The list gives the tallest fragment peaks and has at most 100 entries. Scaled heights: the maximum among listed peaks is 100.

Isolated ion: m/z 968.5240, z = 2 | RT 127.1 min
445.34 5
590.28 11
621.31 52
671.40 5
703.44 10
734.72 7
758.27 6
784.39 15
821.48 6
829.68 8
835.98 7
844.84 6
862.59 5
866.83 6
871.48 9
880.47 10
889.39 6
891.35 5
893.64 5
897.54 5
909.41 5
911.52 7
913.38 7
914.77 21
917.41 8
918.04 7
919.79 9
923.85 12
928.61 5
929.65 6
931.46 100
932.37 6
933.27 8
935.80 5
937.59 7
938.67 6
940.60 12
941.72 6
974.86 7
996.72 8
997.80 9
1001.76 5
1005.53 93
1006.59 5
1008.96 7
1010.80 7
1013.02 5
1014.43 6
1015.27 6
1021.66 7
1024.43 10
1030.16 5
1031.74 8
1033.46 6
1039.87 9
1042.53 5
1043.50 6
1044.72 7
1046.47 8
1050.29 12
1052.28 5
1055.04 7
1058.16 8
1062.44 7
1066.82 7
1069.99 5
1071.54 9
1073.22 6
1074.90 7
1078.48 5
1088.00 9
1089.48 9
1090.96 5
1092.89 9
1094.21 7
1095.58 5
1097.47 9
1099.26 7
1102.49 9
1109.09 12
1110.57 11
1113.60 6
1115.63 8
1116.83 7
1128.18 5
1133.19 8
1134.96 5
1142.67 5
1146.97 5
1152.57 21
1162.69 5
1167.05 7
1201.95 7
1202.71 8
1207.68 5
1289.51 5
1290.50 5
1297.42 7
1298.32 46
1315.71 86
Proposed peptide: DLLSNKLFPSSIPLYASA
Reliability: 0.99
Formula: C90H142N20O27
Bonds covered: 7 of 17
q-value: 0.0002
Protein's organism: Schizosaccharomyces pombe
Order taken from the database: D1-K6, P9-S10, P13-A16, S17-A18
Assignments: 621.31 y6; 821.48 y8; 1005.53 y10; 1152.57 y11; 671.40 b6; 784.39 b7; 931.46 b8; 1115.63 b10; 1202.71 b11; 1315.71 b12; 880.47 b16^2+; 932.37 b8 iso1; 1006.59 y10 iso1; 1116.83 b10 iso1

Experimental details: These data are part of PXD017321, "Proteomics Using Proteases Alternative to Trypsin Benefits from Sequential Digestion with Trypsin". Sample source (organism): Schizosaccharomyces pombe OY26. Sample conditions: strain: oy26; material: whole cell lysate; extract: in-gel digest with AspN. enzyme=Asp-N. Instrument = LTQ Orbitrap Elite; fragmentation = CID. Low-resolution MS/MS; allow 0.5 m/z on fragment masses.